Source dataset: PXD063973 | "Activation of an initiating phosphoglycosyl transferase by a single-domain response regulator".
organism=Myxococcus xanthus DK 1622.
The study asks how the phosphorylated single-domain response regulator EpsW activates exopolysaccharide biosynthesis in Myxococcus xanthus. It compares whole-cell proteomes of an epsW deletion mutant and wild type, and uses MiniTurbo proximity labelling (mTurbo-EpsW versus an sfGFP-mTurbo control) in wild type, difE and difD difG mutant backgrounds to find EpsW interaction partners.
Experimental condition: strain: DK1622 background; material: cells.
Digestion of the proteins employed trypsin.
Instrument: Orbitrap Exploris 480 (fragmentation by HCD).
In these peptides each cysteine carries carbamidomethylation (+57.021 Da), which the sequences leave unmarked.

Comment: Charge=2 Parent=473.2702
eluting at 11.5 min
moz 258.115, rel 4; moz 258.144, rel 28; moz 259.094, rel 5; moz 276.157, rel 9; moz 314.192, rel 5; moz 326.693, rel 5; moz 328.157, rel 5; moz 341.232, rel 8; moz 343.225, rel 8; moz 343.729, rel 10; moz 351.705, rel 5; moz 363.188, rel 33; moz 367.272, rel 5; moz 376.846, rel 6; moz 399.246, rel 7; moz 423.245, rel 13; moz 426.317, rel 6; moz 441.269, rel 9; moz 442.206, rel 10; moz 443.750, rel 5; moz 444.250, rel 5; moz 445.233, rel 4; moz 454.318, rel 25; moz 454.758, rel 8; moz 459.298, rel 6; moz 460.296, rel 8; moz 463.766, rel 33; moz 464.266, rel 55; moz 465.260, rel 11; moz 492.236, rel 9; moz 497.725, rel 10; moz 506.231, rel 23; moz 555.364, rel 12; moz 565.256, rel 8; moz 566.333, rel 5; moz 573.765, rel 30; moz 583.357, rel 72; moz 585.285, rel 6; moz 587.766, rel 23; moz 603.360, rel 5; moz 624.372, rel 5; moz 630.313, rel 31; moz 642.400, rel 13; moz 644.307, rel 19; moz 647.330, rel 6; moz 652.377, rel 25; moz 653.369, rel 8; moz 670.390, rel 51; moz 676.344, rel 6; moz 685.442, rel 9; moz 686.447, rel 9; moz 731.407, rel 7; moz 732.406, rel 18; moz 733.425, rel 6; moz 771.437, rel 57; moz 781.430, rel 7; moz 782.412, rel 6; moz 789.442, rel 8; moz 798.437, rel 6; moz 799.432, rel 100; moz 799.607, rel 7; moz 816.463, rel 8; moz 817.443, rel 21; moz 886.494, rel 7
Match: RLALESEK
Reliability: very high
Modified residues: none
Chemical formula: C40H72N12O14
Monoisotopic mass: 944.5291 Da
Mass error: -3.4 ppm
Matched intensity: 56%
Bonds covered: 7 of 7
Precursor neutral mass: 944.526 Da
Order not shown by the fragments: none
Fragment annotation: 258.144: y2-H2O; 276.157: y2; 326.693: b6-H2O²⁺; 341.232: b3; 363.188: y3; 426.317: a4; 454.318: b4; 464.266: precursor-H2O²⁺; 492.236: y4; 555.364: a5; 566.333: b5-NH3; 583.357: b5; 642.400: a6; 652.377: b6-H2O; 653.369: b6-NH3; 670.390: b6; 676.344: y6; 771.437: y7-H2O; 781.430: b7-H2O; 782.412: b7-NH3; 789.442: y7; 799.432: b7